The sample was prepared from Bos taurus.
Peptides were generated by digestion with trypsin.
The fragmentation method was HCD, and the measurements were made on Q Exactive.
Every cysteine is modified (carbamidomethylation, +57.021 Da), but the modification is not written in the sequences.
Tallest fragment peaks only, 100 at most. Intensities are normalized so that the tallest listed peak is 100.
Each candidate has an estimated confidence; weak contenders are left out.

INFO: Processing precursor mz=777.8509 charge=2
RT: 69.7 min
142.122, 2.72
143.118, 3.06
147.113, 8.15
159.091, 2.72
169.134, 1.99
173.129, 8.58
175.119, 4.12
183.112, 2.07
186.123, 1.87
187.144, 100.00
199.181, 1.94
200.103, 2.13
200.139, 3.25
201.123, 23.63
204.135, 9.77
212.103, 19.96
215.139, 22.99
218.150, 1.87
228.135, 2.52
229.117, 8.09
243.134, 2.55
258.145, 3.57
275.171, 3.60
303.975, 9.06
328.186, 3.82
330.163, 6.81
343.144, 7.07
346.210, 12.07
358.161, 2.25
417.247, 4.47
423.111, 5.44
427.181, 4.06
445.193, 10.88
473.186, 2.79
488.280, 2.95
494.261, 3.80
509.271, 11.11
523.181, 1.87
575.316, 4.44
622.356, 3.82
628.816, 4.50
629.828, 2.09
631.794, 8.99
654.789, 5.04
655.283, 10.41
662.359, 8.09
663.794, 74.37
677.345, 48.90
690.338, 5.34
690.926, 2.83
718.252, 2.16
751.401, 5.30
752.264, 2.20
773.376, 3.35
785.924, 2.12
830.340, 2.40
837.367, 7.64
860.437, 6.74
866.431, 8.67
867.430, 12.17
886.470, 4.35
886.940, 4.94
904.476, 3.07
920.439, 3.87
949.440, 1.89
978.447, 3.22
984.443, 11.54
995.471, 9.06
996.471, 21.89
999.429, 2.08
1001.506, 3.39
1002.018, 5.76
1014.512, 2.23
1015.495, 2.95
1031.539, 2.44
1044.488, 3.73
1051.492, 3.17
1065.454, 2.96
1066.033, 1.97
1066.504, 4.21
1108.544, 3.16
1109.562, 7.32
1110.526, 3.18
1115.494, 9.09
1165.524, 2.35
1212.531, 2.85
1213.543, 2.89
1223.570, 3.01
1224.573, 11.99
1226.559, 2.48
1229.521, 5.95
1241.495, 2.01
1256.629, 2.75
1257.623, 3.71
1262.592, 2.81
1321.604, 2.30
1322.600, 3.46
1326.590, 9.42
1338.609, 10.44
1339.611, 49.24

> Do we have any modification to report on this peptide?
Yes, it bears oxidation on M7.

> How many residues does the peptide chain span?
The peptide has 15 residues.

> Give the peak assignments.
- 147.113: y1+
- 204.135: y2+
- 417.247: y5+
- 488.280: y6+
- 575.316: y7+
- 690.338: y8+
- 837.367: y9+
- 984.443: y10+
- 1115.494: y11+
- 1229.521: y12+
- 1326.590: y13+
- 663.794: y13++
- 229.117: b2+
- 186.123: y2-H2O+
- 773.376: y9-CH4SO+
- 1051.492: y11-CH4SO+
- 1165.524: y12-CH4SO+
- 631.794: y13-CH4SO++
- 654.789: y13-H2O++
- 655.283: y13-NH3++
- 201.123: a2+
- 343.144: int(PNM)

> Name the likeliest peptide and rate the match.
  DIPNMFM[Oxidation]DSAGGVGK - 99%

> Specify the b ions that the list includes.
b2.

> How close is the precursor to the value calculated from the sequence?
The theoretical value, m/z 777.8500, yields a relative error of +1.2 ppm.

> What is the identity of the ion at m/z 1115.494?
The peak at m/z 1115.494 belongs to y11+, i.e. the last 11 residues (MFMDSAGGVGK), charge 1+.